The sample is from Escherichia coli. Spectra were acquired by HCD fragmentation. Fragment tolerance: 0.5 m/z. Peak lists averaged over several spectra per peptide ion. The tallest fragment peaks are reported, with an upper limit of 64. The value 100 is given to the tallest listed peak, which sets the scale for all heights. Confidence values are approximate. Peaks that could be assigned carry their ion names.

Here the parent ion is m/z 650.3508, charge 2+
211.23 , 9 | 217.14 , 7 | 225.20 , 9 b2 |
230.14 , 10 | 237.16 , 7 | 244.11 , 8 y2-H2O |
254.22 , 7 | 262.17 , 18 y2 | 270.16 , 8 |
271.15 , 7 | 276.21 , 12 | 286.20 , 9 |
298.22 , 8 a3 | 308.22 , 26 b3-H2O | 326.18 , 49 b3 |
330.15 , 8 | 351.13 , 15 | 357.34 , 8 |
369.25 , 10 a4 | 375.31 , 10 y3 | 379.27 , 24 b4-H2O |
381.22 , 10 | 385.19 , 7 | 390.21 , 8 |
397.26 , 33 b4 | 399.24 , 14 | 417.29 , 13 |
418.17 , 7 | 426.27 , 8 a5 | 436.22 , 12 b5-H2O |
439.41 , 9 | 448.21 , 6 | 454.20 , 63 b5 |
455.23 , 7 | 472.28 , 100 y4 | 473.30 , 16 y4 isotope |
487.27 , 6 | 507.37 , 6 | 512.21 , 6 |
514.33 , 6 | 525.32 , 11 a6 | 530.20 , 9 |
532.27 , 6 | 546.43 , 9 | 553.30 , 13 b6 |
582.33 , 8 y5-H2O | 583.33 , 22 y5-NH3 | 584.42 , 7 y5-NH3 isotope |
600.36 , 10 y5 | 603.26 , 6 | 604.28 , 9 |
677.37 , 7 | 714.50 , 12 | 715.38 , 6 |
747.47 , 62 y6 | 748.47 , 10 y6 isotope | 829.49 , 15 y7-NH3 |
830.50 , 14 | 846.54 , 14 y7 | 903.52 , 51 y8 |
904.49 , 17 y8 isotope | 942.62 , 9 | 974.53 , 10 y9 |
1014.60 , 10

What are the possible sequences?
Q[Gln->pyro-Glu]LTAGVFQPLDK
Conf.: confident

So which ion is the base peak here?
m/z 472.28, ion y4, the last 4 residues (PLDK), charge 1+.

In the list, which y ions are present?
y2, y3, y4, y5, y6, y7, y8 and y9.

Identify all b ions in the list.
b2, b3, b4, b5 and b6.